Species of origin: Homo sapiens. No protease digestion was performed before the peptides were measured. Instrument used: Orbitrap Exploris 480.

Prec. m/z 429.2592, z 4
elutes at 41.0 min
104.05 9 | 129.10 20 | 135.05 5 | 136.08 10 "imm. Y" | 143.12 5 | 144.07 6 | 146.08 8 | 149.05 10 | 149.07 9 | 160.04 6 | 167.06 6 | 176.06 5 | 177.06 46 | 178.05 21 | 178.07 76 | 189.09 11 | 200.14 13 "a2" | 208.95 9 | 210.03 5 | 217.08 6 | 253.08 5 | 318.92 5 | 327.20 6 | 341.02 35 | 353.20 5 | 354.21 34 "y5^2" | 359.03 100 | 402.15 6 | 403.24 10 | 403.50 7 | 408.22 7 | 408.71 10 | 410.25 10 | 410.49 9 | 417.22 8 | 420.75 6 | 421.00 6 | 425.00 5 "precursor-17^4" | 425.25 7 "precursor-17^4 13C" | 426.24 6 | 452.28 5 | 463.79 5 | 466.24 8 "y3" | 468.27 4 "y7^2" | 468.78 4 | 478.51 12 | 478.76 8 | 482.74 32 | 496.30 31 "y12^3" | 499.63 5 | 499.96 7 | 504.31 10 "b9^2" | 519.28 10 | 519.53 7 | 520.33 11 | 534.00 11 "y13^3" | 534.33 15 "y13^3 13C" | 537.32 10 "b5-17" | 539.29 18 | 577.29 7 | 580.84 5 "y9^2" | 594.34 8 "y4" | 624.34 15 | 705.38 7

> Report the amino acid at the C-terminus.
Tyrosine, written Y.

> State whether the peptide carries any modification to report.
No modifications to list.

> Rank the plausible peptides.
NLARVPKLDLKRQY (confidence 99%)